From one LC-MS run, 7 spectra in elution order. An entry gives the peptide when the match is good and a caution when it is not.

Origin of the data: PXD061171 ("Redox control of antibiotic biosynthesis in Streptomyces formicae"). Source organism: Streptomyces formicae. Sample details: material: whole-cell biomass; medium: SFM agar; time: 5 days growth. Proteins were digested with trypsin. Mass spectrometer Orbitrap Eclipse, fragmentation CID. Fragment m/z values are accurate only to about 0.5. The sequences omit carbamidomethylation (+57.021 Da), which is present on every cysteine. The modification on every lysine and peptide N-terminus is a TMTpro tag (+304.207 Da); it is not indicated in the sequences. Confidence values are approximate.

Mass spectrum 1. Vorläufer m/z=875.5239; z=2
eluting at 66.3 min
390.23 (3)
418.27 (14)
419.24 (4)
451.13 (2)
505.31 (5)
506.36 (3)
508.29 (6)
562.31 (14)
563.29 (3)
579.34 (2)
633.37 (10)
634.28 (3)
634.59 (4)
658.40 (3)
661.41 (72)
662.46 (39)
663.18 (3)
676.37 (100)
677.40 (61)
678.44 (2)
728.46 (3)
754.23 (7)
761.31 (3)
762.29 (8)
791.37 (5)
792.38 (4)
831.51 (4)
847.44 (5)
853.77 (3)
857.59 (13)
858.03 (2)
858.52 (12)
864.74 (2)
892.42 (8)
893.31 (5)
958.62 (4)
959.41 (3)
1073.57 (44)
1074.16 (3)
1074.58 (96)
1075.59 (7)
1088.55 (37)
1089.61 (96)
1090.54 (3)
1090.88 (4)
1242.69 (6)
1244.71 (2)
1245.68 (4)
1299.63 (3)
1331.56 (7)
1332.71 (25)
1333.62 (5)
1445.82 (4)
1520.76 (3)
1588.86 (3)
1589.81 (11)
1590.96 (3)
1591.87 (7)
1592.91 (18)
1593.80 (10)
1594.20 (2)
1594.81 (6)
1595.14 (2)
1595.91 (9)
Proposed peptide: ISGVPVTDPAGK selected as M+1
Confidence in the match: 0.99
Chemical formula: C66[13C]14H135N15[15N]4O23
Calculated mass: 1748.0329 Da
Source protein: Inosine-5'-monophosphate dehydrogenase (guaB, A0A291QED6)
Stretches of unproven order: P5-V6
Interpreted peaks:
y4	676.37
b4	661.41
b8	1073.57
b4 M+1	662.46
y8	1088.55
b1	418.27
b3	562.31
b6	857.59
a4	633.37
y6	892.42
y2	508.29
b2	505.31
y6 M+1	893.31
y5	791.37
b1 M+1	419.24
b7	958.62
a1	390.23
y4-H2O	658.40
b3 M+1	563.29
y3	579.34
y10	1244.71
y1	451.13

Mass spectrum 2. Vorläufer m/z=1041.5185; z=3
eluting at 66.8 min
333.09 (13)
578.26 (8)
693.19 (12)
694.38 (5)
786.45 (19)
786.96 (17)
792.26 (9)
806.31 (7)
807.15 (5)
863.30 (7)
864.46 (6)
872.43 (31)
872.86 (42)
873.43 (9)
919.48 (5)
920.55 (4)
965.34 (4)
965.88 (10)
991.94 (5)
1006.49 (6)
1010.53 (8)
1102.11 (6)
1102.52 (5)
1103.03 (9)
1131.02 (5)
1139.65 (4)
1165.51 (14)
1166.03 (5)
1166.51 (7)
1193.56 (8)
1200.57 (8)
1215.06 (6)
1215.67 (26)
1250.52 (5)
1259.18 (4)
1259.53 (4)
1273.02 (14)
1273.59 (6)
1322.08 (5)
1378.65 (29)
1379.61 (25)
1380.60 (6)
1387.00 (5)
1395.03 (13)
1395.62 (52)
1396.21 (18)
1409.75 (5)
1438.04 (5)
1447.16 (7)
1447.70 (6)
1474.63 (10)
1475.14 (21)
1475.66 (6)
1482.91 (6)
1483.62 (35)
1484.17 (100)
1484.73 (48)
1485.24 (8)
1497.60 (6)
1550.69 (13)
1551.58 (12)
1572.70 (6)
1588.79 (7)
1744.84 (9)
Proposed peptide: GTDDLISGEADGDKEFASVSADGTR selected as M+1
Confidence in the match: 0.99
Chemical formula: C118[13C]14H211N31[15N]4O51
Calculated mass: 3120.5344 Da
Source protein: Uncharacterized protein (KY5_5699, A0A291QGR9)
Stretches of unproven order: G1-D3, G8-E9, A10-D11, G12-D13, S18-D22, G23-T24
Interpreted peaks:
b22^2+	1395.62
y14^2+	872.86
b11	1378.65
b11 M+1	1379.61
y12^2+	786.45
b17^2+	1165.51
y22^2+	1273.02
b13	1550.69
y3	333.09
b4	693.19
b13 M+1	1551.58
y16^2+	965.88
b24^2+	1474.63
y8	792.26
b3	578.26
y10	1010.53
y9	863.30
b5	806.31
y21^2+	1215.06
b7	1006.49
y19^2+	1102.11
b14^2+	991.94
b6	919.48
b4 M+1	694.38

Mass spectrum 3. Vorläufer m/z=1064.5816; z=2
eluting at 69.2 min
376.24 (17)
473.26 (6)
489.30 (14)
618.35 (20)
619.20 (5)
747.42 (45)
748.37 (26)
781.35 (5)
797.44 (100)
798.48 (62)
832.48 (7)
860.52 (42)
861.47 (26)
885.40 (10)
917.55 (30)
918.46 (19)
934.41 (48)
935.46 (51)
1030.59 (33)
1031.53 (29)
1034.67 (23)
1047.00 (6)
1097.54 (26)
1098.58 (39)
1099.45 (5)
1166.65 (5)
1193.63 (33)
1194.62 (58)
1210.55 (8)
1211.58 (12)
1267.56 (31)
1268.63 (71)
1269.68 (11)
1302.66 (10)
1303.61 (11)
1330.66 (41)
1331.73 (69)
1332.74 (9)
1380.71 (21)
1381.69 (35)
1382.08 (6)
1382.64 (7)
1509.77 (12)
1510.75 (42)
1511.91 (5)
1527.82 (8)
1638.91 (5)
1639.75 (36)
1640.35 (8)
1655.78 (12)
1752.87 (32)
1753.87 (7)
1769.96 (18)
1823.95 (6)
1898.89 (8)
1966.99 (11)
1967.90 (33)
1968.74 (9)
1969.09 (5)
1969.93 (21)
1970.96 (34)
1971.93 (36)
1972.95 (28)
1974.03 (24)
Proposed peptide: AIEEIGLYHPVQ(+0.98)NPSR
Confidence in the match: 0.85
Chemical formula: C89[13C]7H151N23[15N]2O29
Calculated mass: 2127.1285 Da
Source protein: Small ribosomal subunit protein bS16 (rpsP, A0A291QH74)
Stretches of unproven order: P10-Q12, P14-R16
Interpreted peaks:
y11	1268.63
y10-NH3	1194.62
y8	935.46
b4	747.42
y13	1510.75
b5	860.52
b9	1330.66
y9	1098.58
y14	1639.75
y12	1381.69
b7	1030.59
b8	1193.63
y15	1752.87
b6	917.55
b5 M+1	861.47
b4 M+1	748.37
b3	618.35
b13	1769.96
b1	376.24
b2	489.30
b12	1655.78
y10	1211.58
y11 M+1	1269.68
a9	1302.66
b13^2+	885.40
y15 M+1	1753.87
a5	832.48
y4	473.26
y13 M+1	1511.91
b3 M+1	619.20
y9 M+1	1099.45
b12-NH3	1638.91
y7-NH3	781.35

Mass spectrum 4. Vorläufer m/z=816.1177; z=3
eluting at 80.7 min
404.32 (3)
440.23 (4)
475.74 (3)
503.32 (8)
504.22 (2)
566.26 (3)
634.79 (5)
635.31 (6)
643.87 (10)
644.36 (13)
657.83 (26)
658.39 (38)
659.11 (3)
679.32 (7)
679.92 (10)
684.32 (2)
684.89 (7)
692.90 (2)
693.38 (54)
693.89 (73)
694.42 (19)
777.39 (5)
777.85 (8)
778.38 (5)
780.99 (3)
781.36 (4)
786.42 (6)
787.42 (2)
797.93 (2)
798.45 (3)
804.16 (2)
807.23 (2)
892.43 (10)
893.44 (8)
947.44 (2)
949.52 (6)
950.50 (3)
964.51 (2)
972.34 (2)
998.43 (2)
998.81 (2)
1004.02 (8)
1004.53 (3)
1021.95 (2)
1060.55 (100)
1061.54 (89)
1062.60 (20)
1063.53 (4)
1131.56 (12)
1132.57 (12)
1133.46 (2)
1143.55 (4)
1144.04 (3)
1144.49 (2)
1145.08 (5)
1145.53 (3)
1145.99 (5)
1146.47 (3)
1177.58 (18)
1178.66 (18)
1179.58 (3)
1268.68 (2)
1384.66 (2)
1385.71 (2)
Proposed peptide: VVPWYIDHAPAPGANIPAPR selected as M+1
Confidence in the match: 0.70
Lower-ranked matches: VVPWYIDHAPAPGAN(+0.98)IPAPR [0.30]
A deamidated peptide is hard to tell from a heavier isotope of the unmodified one.
Source protein: N,N-dimethylformamidase beta subunit-like C-terminal domain-containing protein (KY5_3903c, A0A291QB33)
Interpreted peaks for the leading candidate:
y11	1060.55
b9^2+	693.38
b8^2+	657.83
b7	1177.58
y12	1131.56
y9	892.43
b16^2+	1004.02
b11^2+	777.85
b2	503.32
b5	949.52
b4	786.42
y8-NH3	778.38
y13^2+	634.79
y4	440.23
b5 M+1	950.50
y12^2+	566.26
b1	404.32
b4 M+1	787.42
y13	1268.68
b9	1385.71
b2 M+1	504.22

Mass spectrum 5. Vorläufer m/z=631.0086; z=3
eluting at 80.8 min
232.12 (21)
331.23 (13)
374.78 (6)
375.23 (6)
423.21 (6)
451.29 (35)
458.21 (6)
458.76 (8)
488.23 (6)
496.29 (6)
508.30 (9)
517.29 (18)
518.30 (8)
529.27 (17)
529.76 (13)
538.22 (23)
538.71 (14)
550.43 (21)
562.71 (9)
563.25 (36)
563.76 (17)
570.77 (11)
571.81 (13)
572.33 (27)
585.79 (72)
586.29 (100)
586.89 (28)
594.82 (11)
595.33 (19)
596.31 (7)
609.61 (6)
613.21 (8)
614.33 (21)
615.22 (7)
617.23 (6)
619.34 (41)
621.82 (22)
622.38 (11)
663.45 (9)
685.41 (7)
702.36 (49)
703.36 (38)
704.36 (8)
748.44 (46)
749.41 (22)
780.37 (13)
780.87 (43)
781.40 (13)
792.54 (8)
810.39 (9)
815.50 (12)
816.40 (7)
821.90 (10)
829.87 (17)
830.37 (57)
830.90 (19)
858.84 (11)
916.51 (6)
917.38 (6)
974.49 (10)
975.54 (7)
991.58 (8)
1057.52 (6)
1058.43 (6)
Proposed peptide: TLNDPETIANWVGR selected as M+1
Confidence in the match: 0.99
Chemical formula: C77[13C]7H133N21[15N]2O26
Calculated mass: 1888.9968 Da
Source protein: Tyrosine--tRNA ligase (tyrS, A0A291Q4S8)
Stretches of unproven order: T1-D4, P5-E6, A9-N10
Interpreted peaks:
b8-H2O^2+	585.79
b12^2+	830.37
y6	702.36
b4	748.44
b11^2+	780.87
b7^2+	538.22
b4 M+1	749.41
y2	232.12
y5-NH3	614.33
b8^2+	595.33
y4	517.29
b7-H2O^2+	529.27
y10^2+	571.81
y3	331.23
y7	815.50
b13^2+	858.84
b6	974.49
y8^2+	458.76
y4 M+1	518.30
b6 M+1	975.54
y7 M+1	816.40
y6-NH3	685.41
y5-NH3 M+1	615.22
b7-H2O	1057.52
y8	916.51

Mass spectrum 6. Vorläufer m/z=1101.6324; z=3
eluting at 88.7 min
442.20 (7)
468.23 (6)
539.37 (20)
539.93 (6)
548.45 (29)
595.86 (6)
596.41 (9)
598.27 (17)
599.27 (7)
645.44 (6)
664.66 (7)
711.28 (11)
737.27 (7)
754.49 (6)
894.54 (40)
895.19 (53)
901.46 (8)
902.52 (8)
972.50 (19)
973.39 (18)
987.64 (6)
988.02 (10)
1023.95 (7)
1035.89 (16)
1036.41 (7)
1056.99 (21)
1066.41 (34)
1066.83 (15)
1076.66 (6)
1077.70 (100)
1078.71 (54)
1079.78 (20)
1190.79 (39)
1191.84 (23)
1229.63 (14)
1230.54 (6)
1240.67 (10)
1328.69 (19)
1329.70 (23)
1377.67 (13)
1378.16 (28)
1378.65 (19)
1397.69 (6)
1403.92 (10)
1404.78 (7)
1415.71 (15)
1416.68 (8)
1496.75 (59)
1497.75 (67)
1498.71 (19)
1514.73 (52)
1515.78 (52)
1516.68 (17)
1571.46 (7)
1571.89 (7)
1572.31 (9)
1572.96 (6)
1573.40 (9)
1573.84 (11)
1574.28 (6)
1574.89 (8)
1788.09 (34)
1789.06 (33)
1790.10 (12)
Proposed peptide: YQGTFAEQVSVPTWNVLPKPK selected as M+1
Confidence in the match: 0.99
Chemical formula: C136[13C]21H244N30[15N]6O40
Calculated mass: 3300.8692 Da
Source protein: Putative dehydrogenase (KY5_5404, A0A291QFN7)
Stretches of unproven order: G3-T4, E7-Q8, P12-W14, P18-K19, P20-K21
Interpreted peaks:
y4	1077.70
b11-H2O	1496.75
y4 M+1	1078.71
b11 M+1	1515.78
b11	1514.73
y10^2+	894.54
y5	1190.79
y10	1788.09
y10 M+1	1789.06
y2	548.45
b19^2+	1378.16
y5 M+1	1191.84
b16^2+	1056.99
y4^2+	539.37
b9	1328.69
b6	972.50
b10	1415.71
b8	1229.63
y7	1403.92
y12^2+	988.02
b2	596.41
b5	901.46
b10 M+1	1416.68
y7 M+1	1404.78
b4-NH3	737.27
y8-H2O	1571.89
y5^2+	595.86
b10-H2O	1397.69
y6^2+	645.44
b4	754.49
b8 M+1	1230.54
b1	468.23

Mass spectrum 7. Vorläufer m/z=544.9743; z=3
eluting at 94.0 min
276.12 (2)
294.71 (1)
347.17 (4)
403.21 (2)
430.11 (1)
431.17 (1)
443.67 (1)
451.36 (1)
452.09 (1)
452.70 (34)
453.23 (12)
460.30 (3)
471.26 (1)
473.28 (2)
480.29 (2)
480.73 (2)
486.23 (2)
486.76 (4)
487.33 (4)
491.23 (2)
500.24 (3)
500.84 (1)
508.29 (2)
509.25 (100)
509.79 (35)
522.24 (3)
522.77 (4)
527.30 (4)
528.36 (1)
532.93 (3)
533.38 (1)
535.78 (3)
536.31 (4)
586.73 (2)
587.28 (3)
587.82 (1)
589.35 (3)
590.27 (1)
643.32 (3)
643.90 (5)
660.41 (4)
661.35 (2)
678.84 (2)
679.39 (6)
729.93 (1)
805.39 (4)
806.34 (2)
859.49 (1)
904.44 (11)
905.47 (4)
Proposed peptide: WPVDGLAELATR selected as M+1
Confidence in the match: 0.90
Chemical formula: C68[13C]7H119N17[15N]2O21
Calculated mass: 1630.9003 Da
Source protein: Putative methyltransferase (KY5_2605c, A0A291Q820)
Stretches of unproven order: W1-L6, T11-R12
Interpreted peaks:
y6	660.41
b6^2+	486.76
y3	347.17
y5	589.35
y4	460.30
y2	276.12
y6 M+1	661.35
b8^2+	586.73